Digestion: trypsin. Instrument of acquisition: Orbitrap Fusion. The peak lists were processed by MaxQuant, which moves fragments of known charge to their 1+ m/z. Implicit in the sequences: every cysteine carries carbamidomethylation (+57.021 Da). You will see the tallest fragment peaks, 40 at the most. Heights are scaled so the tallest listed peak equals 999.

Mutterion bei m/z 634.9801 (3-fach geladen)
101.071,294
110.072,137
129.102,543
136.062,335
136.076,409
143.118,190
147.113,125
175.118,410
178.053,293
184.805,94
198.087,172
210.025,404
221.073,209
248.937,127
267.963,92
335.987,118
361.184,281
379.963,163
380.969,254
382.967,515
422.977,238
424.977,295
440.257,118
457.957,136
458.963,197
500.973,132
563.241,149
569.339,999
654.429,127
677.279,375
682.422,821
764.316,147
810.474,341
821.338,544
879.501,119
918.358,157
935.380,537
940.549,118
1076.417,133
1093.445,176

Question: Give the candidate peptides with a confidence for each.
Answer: IRDLALQSANGSNSDADR
Conf.: confident

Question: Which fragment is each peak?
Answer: 175.118: y1 +R | 361.184: y3 +AD | 563.241: y5 +SD | 677.279: y6 +N | 764.316: y7 +S | 821.338: y8 +G | 935.380: y9 +N | 1093.445: y11 +SA | 569.339: b5 | 682.422: b6 +L | 810.474: b7 +Q | 918.358: y9-17 | 1076.417: y11-17 | 879.501: b8-18 | 440.257: b8-18^2 | 654.429: a6 | 101.071: Q immonium

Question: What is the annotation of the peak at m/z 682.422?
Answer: m/z 682.422 is b6: the first 6 residues (IRDLAL), charge 1+.

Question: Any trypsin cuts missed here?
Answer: 1 missed: after R2.

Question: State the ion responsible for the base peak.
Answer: The signal at m/z 569.339 corresponds to b5, namely the first 5 residues (IRDLA), charge 1+.

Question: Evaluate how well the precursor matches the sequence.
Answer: Computed m/z 634.9803, giving -0.3 ppm error.